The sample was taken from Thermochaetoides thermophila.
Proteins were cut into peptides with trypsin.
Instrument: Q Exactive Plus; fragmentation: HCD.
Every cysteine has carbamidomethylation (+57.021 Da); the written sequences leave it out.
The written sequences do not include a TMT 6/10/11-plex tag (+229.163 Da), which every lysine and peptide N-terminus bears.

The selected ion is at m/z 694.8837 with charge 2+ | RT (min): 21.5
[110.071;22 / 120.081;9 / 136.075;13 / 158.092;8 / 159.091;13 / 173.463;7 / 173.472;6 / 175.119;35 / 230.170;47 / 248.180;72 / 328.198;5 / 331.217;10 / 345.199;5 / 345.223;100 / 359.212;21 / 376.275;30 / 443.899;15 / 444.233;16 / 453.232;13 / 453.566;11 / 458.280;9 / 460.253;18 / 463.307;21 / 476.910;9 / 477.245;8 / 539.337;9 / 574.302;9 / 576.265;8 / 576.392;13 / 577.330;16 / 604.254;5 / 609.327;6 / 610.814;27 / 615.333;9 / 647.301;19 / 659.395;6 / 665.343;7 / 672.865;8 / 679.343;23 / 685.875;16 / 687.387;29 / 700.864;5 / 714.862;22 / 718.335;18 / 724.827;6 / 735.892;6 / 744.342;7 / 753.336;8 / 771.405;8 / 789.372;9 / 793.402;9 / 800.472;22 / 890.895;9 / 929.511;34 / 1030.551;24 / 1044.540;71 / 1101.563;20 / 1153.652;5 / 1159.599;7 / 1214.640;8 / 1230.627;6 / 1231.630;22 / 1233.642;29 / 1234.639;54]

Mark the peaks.
345.22 (y3); 1044.54 (b8); 230.17 (tag ion); 175.12 (y1); 929.51 (b7); 687.39 (b5); 1030.55 (y10); 800.47 (b6); 359.21 (b1); 1101.56 (b9); 685.88 (precursor-H2O++); 331.22 (a1); 574.30 (b4); 158.09 (y1-NH3); 1214.64 (b10); 659.40 (a5); 328.20 (y3-NH3)

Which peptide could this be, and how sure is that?
ETGGLLEDGLR
Confidence in the match: high

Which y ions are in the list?
y1, y3 and y10.

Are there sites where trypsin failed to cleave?
No missed sites.